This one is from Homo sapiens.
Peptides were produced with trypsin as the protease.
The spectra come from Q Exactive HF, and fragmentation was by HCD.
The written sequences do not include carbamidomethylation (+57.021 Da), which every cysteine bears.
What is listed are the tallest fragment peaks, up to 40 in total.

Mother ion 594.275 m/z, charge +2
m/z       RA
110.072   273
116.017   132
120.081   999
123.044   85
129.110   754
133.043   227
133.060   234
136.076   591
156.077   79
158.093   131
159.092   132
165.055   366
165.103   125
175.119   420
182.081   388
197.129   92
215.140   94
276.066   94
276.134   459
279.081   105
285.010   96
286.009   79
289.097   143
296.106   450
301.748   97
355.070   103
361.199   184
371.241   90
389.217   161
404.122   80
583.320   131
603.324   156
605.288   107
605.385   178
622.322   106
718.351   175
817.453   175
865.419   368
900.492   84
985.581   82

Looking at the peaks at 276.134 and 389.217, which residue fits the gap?
The gap equals 113.083 and corresponds to leucine or isoleucine (L/I), which has a residue mass of 113.084.

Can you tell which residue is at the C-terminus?
Tyrosine, written Y.

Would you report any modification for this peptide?
No, nothing to report.

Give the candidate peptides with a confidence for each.
#1 FQLTDCQIY 0.98

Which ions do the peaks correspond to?
182.081 = y1, 276.134 = b2, 389.217 = b3, 605.288 = b5, 404.122 = internal DCQ, 120.081 = immonium F, 133.043 = immonium C(cam), 136.076 = immonium Y

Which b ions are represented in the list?
b2, b3 and b5.

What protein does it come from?
Dihydropyrimidinase-related protein 2 (DPYSL2, Q16555), residues 174 to 182.

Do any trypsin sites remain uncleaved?
Zero.

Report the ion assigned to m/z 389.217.
mz=389.217; ion=b3; description=the first 3 residues (FQL), charge 1+